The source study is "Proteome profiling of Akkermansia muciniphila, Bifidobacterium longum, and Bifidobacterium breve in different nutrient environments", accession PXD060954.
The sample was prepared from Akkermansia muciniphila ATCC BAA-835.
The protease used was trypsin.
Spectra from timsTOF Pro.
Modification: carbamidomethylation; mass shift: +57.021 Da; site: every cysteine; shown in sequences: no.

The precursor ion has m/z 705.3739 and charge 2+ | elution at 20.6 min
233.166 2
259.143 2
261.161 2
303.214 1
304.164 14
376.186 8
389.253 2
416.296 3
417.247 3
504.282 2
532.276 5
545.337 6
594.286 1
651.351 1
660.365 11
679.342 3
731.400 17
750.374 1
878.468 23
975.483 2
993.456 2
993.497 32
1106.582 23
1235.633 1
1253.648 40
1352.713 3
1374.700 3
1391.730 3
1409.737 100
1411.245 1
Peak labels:
303.214 y2 +KR
416.296 y3 +I
545.337 y4 +E
660.365 y5 +D
731.400 y6 +A
878.468 y7 +F
993.497 y8 +D
1106.582 y9 +L
1253.648 y10 +F
1352.713 y11 +V
304.164 b3 +GVF
417.247 b4 +L
532.276 b5 +D
679.342 b6 +F
750.374 b7 +A
1235.633 b11
975.483 y8-H2O
389.253 a4
504.282 a5
651.351 a6
1409.737 parent
233.166 int. FL-CO
261.161 int. FL
376.186 int. FLD
Sequence: GVFLDFADEIKR 0.99
Mods: none; Molecular formula: C65H100N16O19; Bonds covered: 11 of 11; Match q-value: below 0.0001; Protein match: succinate dehydrogenase (Amuc_0985, B2UQS9); Location: 368-379; Observed mass: 1408.733 Da; Stretches of unproven order: none